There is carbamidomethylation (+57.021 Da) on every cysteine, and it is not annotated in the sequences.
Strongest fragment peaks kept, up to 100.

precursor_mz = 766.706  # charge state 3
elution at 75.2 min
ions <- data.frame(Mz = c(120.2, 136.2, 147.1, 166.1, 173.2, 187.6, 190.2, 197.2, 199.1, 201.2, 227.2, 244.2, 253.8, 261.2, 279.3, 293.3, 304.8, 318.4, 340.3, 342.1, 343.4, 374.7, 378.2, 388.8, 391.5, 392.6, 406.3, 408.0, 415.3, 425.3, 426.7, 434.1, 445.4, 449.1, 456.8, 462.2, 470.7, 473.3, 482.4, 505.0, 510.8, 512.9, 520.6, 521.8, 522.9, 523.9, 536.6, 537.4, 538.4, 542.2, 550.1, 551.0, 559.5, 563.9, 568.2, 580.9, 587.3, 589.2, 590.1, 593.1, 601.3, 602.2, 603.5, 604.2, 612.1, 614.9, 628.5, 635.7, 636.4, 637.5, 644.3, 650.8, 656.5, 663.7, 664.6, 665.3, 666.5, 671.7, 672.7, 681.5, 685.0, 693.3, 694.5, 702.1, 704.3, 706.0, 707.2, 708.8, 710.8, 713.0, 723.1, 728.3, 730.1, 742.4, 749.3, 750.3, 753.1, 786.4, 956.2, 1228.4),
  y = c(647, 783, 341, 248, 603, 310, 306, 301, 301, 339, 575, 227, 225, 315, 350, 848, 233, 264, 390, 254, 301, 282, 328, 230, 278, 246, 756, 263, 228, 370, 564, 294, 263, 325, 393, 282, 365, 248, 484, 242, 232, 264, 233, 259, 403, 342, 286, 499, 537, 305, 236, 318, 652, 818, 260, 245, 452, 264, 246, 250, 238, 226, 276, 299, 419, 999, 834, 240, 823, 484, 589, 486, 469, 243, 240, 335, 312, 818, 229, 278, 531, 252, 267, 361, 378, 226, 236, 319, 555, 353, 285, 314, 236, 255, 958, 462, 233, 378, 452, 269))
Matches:
  LLENEETQIN(deam)GFCIVENFK (0.85)
  something unlisted (0.15)
Calculated mass: 2297.0886 Da
Explained intensity: 19%
Backbone bonds with an ion: 9 of 18
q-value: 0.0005
Protein match: Retinaldehyde-binding protein 1 (Rlbp1, Q9Z275)
Residues: 187-205
Observed mass: 2297.096 Da
Order taken from the database: E3-E6, T7-Q8, N10-C13, N17-F18
Peak annotations:
147.1: y1
408.0: y3
537.4: y4
636.4: y5
749.3: y6
1228.4: y10
614.9: y10++
671.7: y11++
227.2: b2
728.3: b6
199.1: a2
120.2: imm F
750.3: y6 isotope

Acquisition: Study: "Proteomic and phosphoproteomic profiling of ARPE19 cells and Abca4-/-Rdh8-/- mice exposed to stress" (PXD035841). Species listed for the study: Homo sapiens and Mus musculus. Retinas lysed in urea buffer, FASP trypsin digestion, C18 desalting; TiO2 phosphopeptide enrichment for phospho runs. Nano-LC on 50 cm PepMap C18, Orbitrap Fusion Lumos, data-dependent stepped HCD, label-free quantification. enzyme=trypsin. The instrument was Orbitrap Fusion Lumos, and the fragmentation method was HCD. Low-resolution MS/MS; allow 0.5 m/z on fragment masses.